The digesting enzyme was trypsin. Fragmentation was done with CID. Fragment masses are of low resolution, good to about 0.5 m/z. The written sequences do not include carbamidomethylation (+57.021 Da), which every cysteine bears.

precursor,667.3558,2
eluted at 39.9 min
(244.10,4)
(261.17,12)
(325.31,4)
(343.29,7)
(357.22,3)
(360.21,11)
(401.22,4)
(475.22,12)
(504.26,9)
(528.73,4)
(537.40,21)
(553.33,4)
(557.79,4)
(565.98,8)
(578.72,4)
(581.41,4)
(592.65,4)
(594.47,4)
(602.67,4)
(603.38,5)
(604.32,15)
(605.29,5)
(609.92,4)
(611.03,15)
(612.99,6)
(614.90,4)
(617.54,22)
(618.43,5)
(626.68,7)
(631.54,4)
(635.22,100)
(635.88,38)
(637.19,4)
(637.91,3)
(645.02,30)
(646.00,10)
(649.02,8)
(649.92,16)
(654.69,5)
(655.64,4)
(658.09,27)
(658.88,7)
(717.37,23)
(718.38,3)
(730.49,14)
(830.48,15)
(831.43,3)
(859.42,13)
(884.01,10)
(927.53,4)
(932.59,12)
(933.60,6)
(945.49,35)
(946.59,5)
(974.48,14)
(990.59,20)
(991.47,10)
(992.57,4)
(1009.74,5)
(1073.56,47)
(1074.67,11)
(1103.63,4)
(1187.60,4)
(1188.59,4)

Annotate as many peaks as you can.
y3 +VNK = 360.21; y4 +D = 475.22; y5 +E = 604.32; y6 +I = 717.37; y7 +I = 830.48; y8 +D = 945.49; y9 +K = 1073.56; y10 2+ +M[+15.9949] = 611.03; b4 = 504.26; b6 +II = 730.49; b7 +E = 859.42; b8 +D = 974.48; b10 +VN = 1187.60; y3-NH3 = 343.29; y8-H2O = 927.53; y2 or b2 = 261.17; y9 2+ or b9 2+ = 537.40; y5 isotope = 605.29; y6 isotope = 718.38; y9 isotope = 1074.67; b10 isotope = 1188.59

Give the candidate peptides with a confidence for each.
1. LM[+15.9949]KDIIEDVNK (0.99)